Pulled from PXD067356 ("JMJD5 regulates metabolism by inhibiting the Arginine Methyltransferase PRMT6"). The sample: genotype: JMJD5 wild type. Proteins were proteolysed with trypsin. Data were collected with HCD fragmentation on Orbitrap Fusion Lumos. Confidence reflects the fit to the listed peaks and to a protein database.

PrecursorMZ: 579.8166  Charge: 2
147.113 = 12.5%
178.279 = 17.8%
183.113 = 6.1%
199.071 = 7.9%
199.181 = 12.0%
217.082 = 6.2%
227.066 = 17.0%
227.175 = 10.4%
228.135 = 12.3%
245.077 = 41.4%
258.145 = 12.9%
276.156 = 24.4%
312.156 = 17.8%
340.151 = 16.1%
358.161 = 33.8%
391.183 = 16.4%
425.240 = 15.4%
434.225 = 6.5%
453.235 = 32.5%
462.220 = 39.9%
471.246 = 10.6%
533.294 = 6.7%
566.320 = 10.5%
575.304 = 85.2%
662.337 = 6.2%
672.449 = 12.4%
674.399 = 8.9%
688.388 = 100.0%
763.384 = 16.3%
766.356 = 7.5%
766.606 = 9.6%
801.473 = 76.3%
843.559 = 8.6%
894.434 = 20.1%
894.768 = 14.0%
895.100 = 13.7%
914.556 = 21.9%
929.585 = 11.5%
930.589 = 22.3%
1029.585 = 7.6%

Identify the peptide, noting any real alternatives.
EDILLLADEK
Posterior probability: 99%

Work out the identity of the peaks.
147.113,y1
276.156,y2
391.183,y3
462.220,y4
575.304,y5
688.388,y6
801.473,y7
914.556,y8
1029.585,y9
245.077,b2
358.161,b3
471.246,b4
258.145,y2-H2O
227.066,b2-H2O
340.151,b3-H2O
453.235,b4-H2O
566.320,b5-H2O
217.082,a2
199.181,internal-IL-CO
227.175,internal-IL

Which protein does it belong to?
G2 and S phase-expressed protein 1 (GTSE1, Q9NYZ3, Homo sapiens), residues 26 to 35.

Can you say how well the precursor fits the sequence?
Calculation gives m/z 579.8163, hence an error of +0.6 ppm.